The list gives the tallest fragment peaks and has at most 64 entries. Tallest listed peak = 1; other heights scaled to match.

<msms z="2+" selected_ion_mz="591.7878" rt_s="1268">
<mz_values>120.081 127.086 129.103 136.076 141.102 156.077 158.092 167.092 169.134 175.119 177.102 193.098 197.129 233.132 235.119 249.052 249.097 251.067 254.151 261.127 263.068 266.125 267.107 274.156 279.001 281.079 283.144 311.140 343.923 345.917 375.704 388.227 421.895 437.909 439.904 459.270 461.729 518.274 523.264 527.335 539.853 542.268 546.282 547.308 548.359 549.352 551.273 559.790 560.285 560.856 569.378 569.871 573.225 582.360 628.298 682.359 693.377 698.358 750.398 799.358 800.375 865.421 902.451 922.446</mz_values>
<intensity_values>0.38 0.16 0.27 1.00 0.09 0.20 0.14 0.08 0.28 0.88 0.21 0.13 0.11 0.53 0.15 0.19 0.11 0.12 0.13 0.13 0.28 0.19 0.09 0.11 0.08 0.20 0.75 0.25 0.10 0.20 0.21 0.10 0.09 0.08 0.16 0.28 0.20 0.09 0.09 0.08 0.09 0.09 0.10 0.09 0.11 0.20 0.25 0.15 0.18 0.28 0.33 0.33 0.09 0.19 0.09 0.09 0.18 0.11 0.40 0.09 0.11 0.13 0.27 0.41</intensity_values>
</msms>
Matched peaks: y1 at 175.119; y3 at 388.227; y4 at 459.270; y6 at 693.377; y7 at 750.398; y7 2+ at 375.704; y8 at 865.421; y9 at 922.446; y9 2+ at 461.729; y10 2+ at 518.274; b2 at 261.127; y1-NH3 at 158.092; b2-CH4SO at 197.129; b3-CH4SO at 254.151; a2 at 233.132; precursor-CH4SO 2+ at 559.790
Proposed sequence: M[Oxidation]LGDGPHANVR
Confidence in the match: secure
Other contenders: none close
PTMs: oxidation on M1
Elemental formula: C48H79N17O16S
Calculated mass: 1181.5611 Da
Share of listed intensity explained: 31%
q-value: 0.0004
Measured neutral mass: 1181.561 Da
Stretches of unproven order: P6-H7, N9-V10

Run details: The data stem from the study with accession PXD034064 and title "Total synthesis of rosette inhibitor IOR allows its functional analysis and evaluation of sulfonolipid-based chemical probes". The digestion used trypsin.